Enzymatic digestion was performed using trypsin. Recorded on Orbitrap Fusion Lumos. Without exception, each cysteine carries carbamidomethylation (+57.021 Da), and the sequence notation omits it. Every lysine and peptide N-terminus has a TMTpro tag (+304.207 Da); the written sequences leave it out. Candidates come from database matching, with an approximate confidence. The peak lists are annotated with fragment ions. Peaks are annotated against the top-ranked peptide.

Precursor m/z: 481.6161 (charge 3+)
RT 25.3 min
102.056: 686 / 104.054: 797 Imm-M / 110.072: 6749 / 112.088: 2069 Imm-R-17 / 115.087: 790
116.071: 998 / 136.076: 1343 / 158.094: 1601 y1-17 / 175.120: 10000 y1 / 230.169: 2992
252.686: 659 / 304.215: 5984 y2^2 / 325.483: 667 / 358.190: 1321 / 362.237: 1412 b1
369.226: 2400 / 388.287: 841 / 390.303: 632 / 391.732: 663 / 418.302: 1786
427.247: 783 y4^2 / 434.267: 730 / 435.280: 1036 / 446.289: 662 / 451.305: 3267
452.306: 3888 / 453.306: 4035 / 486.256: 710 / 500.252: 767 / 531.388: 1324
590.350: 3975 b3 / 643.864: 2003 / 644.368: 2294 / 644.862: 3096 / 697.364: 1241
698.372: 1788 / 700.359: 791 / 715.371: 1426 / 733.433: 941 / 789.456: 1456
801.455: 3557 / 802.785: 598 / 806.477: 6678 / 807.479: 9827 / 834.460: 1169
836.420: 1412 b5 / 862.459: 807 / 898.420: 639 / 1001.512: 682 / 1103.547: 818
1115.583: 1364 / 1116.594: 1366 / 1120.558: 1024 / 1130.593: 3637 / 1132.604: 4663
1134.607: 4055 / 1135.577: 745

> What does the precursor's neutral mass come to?
Multiplying (m/z − 1.00728) by 3 gives a neutral mass of 1441.826 Da.

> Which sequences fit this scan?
{"GIDMDKR": "90%"}

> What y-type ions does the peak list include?
y1, y2 and y4.

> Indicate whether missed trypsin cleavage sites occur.
missed=1; after K6.

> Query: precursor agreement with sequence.
Compared with the calculated m/z (481.6142), the error amounts to +3.9 ppm.

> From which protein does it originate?
Polynucleotide 5'-hydroxyl-kinase NOL9 (Nol9, Q3TZX8), residues 630 to 636.